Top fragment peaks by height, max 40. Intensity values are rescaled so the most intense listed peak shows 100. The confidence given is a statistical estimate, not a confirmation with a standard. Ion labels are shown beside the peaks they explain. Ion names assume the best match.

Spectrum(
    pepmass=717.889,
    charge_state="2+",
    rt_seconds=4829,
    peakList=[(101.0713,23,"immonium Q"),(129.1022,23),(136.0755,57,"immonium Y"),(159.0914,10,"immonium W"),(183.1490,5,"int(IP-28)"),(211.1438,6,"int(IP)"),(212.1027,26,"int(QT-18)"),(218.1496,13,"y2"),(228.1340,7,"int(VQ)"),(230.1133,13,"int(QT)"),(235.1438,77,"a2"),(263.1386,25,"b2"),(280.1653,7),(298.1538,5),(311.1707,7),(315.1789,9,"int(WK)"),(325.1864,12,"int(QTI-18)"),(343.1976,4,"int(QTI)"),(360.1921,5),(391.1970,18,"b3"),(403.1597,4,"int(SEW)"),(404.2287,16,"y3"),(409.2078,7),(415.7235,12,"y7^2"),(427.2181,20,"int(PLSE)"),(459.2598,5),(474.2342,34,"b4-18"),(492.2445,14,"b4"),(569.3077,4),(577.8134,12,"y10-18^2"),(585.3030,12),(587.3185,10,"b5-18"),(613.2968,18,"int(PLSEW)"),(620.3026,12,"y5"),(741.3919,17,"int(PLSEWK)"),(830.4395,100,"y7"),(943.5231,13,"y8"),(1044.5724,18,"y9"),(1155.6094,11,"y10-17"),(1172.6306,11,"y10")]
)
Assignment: YVQTIPLSEWKA (confidence 99%)
Modified residues: none
Monoisotopic mass: 1433.7555 Da
Explained intensity: 89%
Order not fixed by the main ion series: Y1-V2, P6-L7, S8-E9, K11-A12

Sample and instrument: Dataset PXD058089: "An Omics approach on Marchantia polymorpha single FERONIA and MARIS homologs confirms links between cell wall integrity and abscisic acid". The sample originates from Marchantia polymorpha. Experimental condition: run type: fraction series; material: thallus with rhizoids; pooled conditions: Tak-1, Tak-2, Mpfer-1, Mpmri-1; extract: strong cation exchange fractionation; fraction: SCX fraction 7. The sample was digested using trypsin. Instrument: Q Exactive Plus; fragmentation: HCD.